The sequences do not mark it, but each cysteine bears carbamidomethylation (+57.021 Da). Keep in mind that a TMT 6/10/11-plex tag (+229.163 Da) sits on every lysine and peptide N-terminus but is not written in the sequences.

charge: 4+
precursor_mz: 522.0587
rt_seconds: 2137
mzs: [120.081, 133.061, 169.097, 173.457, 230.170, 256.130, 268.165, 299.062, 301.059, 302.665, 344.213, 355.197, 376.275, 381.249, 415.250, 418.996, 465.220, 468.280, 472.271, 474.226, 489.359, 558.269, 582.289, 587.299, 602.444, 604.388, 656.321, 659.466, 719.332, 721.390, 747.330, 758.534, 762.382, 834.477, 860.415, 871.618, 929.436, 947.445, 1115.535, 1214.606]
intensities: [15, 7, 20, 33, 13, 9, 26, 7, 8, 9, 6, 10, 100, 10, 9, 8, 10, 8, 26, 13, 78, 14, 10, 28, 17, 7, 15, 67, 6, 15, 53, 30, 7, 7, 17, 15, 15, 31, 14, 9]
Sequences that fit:
* NAGN[+0.9840]CLSPAVIVGLLK	99%
PTMs: deamidation on N4; Theoretical neutral mass: 2084.2069 Da; Precursor mass error: -0.6 ppm; Matched intensity: 76%; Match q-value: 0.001; Protein's organism: Homo sapiens; Observed mass: 2084.206 Da
Labelled peaks: y1 = 376.275; y2 = 489.359; y3 = 602.444; y4 = 659.466; y5 = 758.534; y6 = 871.618; b1 = 344.213; b2 = 415.250; b3 = 472.271; b4 = 587.299; b5 = 747.330; b6 = 860.415; b7 = 947.445; b9 = 1115.535; b10 = 1214.606; b7-18 = 929.436; a5 = 719.332; PA internal = 169.097; SPA internal = 256.130; PAV internal = 268.165; SPAV internal = 355.197; PAVI internal = 381.249; intact tag = 230.170

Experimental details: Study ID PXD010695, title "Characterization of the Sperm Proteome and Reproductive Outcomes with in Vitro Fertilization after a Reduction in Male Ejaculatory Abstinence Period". The biological material was derived from Homo sapiens. Sample conditions: material: sperm from semen; clinical group: normal. Protein cleavage by trypsin. Fragmentation was carried out by HCD, with Orbitrap Fusion as the instrument.